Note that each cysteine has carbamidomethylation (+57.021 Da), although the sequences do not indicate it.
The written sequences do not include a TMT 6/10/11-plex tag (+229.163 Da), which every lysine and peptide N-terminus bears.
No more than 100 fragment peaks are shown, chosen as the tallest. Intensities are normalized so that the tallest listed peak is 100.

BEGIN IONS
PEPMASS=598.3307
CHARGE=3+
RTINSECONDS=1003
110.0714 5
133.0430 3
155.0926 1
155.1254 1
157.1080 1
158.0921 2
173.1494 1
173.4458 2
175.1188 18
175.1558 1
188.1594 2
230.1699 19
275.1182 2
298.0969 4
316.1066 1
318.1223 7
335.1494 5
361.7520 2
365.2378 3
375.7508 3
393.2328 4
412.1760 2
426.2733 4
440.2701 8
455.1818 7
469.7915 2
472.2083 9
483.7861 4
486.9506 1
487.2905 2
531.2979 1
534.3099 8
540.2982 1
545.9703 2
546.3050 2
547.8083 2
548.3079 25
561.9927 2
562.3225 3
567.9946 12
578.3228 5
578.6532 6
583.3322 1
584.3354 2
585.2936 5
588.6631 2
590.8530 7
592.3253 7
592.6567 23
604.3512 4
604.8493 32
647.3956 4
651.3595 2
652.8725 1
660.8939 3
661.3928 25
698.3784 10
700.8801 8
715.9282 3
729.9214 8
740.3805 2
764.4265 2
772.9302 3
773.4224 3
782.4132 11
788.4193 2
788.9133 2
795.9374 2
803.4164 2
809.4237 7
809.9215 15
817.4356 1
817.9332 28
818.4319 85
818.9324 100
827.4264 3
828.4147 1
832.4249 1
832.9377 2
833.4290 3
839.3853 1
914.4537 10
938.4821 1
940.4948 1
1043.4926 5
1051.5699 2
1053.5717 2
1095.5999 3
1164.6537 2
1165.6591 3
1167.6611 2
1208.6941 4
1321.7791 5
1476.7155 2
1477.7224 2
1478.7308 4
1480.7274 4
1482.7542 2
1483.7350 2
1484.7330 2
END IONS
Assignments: 110.0714 [Imm-H]; 133.0430 [Imm-C(cam)]; 157.1080 [y1-H2O]; 158.0921 [y1-NH3]; 175.1188 [y1]; 230.1699 [whole tag]; 318.1223 [y2-NH3]; 335.1494 [y2]; 365.2378 [a1]; 375.7508 [b2^2+]; 393.2328 [b1]; 440.2701 [b3^2+]; 455.1818 [y3-NH3]; 472.2083 [y3]; 483.7861 [b4^2+]; 548.3079 [b5^2+]; 585.2936 [y4]; 592.3253 [precursor-H2O^3+]; 592.6567 [precursor-NH3^3+]; 604.8493 [b6^2+]; 652.8725 [b7-NH3^2+]; 661.3928 [b7^2+]; 698.3784 [y5]; 700.8801 [y9^2+]; 729.9214 [b8^2+]; 827.4264 [y6]; 914.4537 [y7]; 1043.4926 [y8]; 1095.5999 [b5]; 1208.6941 [b6]; 1321.7791 [b7]
ID: YKESELIHCR (prob. 99%)
Mods: only the fixed ones
Formula: C73[13C]8H131N19[15N]2O22S
Precursor error: -0.3 ppm
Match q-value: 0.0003
From protein: Chlorophyll a-b binding protein 6, chloroplastic (LHCA1, Q01667)
Residues: 83-92
Protein's organism: Arabidopsis thaliana
Precursor neutral mass: 1791.970 Da
Order not shown by the fragments: none

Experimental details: organism=Arabidopsis thaliana. Quantitative proteomics of Arabidopsis thaliana seedlings comparing the gr1 mutant with wild type. Samples were TMT 6-plex labelled, pooled and fractionated by high pH reverse-phase HPLC, so each run is one fraction of the mixed sample. Experimental condition: material: seedling. Peptides were produced with trypsin as the protease. Precursors were fragmented using HCD; instrument: Q Exactive.